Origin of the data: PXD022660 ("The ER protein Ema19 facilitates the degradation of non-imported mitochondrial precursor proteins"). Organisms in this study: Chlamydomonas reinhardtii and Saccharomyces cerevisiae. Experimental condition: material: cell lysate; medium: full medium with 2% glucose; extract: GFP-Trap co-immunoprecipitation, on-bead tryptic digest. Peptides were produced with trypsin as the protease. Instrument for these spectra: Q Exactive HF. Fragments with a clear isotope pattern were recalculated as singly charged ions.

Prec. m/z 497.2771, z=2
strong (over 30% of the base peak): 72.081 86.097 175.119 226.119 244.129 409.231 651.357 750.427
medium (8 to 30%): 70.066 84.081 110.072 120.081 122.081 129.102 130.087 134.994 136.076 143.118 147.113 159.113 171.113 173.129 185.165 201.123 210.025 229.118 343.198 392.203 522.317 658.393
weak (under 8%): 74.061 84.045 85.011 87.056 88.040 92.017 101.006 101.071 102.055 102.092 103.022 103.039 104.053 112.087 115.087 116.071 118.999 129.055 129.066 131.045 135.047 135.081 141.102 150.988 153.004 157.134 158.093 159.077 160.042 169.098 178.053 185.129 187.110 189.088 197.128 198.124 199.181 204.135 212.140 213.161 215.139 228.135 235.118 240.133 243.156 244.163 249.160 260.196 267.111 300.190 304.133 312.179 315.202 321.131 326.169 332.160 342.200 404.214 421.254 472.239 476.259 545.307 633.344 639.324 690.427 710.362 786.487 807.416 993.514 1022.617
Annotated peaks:
175.119 y_1 +R
409.231 y_3 +HP
522.317 y_4 +L
651.357 y_5 +E
343.198 b_3 +QLT
472.239 b_4 +E
158.093 y_1-NH3
392.203 y_3-NH3
633.344 y_5-H2O
326.169 b_3-NH3
101.071 a_1
315.202 a_3
70.066 immonium P
74.061 immonium T
84.045 immonium E-H2O
86.097 immonium L/I
102.055 immonium E
110.072 immonium H
112.087 immonium R-NH3
ID: QLTELHPR
Match probability: 0.90
Other candidates: none
Modifications: none
Chemical formula: C43H72N14O13
Precursor mass error: -0.7 ppm
Explained intensity: 36%
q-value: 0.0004
Protein's organism: Chlamydomonas reinhardtii
Precursor neutral mass: 992.540 Da
Residues whose order the peaks leave open: Q1-T3, H6-P7